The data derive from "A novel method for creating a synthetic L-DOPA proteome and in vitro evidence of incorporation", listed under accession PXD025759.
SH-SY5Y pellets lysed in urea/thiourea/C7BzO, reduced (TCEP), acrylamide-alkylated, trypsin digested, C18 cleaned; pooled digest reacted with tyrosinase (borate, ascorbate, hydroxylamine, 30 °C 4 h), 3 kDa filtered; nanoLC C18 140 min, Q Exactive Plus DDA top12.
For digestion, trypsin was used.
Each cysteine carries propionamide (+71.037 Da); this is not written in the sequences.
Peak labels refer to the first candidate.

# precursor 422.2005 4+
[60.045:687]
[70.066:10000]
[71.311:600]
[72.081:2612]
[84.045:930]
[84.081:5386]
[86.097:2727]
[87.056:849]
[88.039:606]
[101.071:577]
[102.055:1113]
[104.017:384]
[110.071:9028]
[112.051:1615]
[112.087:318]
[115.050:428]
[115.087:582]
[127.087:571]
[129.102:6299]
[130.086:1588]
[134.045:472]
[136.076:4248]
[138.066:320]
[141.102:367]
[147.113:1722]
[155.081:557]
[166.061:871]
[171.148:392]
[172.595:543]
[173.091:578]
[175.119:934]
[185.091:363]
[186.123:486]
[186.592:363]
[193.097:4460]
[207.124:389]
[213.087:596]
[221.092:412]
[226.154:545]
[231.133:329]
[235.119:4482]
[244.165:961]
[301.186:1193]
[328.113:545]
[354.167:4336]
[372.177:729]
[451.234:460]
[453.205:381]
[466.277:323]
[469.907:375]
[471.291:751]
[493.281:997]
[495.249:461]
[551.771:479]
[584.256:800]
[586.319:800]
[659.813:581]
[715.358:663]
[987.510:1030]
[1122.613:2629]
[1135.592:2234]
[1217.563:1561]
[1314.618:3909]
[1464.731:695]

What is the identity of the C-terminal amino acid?
Lysine (K).

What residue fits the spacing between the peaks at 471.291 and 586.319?
Measured gap 115.028 versus residue mass 115.027: a match to aspartate (D).

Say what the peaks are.
147.11,y1
244.17,y2
301.19,y3
471.29,y5
586.32,y6
715.36,y7
987.51,y10
551.77,y11^2+
1217.56,y12
1314.62,y13
235.12,b2
372.18,b3
186.59,b3^2+
584.26,b5
129.10,y1-H2O
130.09,y1-NH3
226.15,y2-H2O
354.17,b3-H2O
207.12,a2
127.09,internal GP-CO
155.08,internal GP
185.09,internal PD-CO
186.12,internal GK
213.09,internal PD
328.11,internal PDD
60.05,S immonium
70.07,P immonium
84.05,E-H2O immonium
84.08,K-NH3 immonium
86.10,L/I immonium
88.04,D immonium
102.06,E immonium
110.07,H immonium

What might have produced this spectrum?
HPHPDDSGKEDGLGPK
How sure: confident, 99%

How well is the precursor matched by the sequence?
Referenced to the computed m/z of 422.2024, the error is -4.5 ppm.

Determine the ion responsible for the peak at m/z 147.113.
Peak at m/z 147.113, assigned y1: the last residue (K), charge 1+.

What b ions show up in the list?
b2, b3 and b5.

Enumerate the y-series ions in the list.
y1, y2, y3, y5, y6, y7, y10, y11, y12 and y13.